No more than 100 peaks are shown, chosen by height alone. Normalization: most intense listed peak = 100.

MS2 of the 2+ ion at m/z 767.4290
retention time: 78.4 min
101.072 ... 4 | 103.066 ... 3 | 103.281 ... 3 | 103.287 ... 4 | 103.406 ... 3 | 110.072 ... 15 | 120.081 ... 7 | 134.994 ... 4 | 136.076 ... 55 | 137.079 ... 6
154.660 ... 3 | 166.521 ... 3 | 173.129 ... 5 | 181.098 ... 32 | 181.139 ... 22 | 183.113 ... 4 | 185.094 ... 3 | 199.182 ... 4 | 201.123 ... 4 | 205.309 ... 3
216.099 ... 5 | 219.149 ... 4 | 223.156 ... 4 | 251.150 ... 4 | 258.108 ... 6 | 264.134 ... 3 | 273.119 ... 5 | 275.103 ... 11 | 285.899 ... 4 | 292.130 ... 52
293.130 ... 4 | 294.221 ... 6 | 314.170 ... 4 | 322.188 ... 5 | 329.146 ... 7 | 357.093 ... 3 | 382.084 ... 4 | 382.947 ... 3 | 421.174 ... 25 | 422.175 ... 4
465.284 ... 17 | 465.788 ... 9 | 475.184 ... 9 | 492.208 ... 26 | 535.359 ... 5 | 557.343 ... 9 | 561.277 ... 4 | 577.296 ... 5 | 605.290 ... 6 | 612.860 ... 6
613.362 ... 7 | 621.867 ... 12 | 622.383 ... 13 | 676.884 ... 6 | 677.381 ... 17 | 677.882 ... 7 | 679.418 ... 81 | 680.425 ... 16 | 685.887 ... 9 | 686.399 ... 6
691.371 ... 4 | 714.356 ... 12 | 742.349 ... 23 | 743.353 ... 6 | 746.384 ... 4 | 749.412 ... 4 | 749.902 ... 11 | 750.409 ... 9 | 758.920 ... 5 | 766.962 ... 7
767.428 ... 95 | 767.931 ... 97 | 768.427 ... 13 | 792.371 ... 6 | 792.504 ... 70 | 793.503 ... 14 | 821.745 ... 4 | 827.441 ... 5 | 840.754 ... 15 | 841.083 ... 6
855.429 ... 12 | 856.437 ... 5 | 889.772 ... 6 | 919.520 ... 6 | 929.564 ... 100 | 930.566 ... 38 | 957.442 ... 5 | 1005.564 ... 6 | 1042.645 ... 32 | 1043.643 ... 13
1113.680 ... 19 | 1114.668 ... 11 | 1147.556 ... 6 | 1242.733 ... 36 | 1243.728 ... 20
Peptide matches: {"YQEALHLGSQLLR[Label:13C(6)]": "confident, 99%"}
Molecular formula: C62[13C]6H110N20O20 | Monoisotopic mass: 1532.8407 Da | Explained intensity: 83% | Bonds covered: 10 of 12 | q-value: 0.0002 | Protein match: 26S proteasome non-ATPase regulatory subunit 11 (PSMD11, O00231) | Protein positions: 143-155 | Organism: Homo sapiens | Precursor neutral mass: 1532.843 Da
Annotated peaks: 101.072 (Q immonium) | 110.072 (H immonium) | 136.076 (Y immonium) | 137.079 (Y immonium iso1) | 181.139 (y1) | 216.099 (int. SQ) | 223.156 (int. LH-CO) | 251.150 (int. LH) | 258.108 (int. QE) | 264.134 (a2) | 273.119 (int. GSQ) | 275.103 (b2-NH3) | 292.130 (b2) | 293.130 (b2 iso1) | 294.221 (y2) | 314.170 (int. EAL) | 322.188 (int. ALH) | 329.146 (int. QEA) | 421.174 (b3) | 422.175 (b3 iso1) | 465.284 (y8++) | 465.788 (y8++ iso1) | 475.184 (b4-NH3) | 492.208 (b4) | 535.359 (y4) | 557.343 (y10++) | 577.296 (a5) | 605.290 (b5) | 612.860 (y11-H2O++) | 613.362 (y11-NH3++) | 621.867 (y11++) | 676.884 (y12-H2O++) | 677.381 (y12-NH3++) | 677.882 (y12-NH3++ iso1) | 679.418 (y6) | 680.425 (y6 iso1) | 685.887 (y12++) | 714.356 (a6) | 742.349 (b6) | 743.353 (b6 iso1) | 758.920 (prec-NH3++) | 767.428 (prec++) | 767.931 (prec++ iso1) | 768.427 (prec++ iso2) | 792.504 (y7) | 793.503 (y7 iso1) | 827.441 (a7) | 855.429 (b7) | 856.437 (b7 iso1) | 929.564 (y8) | 930.566 (y8 iso1) | 1042.645 (y9) | 1043.643 (y9 iso1) | 1113.680 (y10) | 1242.733 (y11) | 1243.728 (y11 iso1)

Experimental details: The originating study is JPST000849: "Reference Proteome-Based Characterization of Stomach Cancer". Sample from Homo sapiens. Sample details: strain: SNU-1; material: cells; health: stomach cancer; fraction: fraction 7. Proteins were subjected to digestion with trypsin. Peptides were fragmented with HCD and the spectra were recorded on Q Exactive.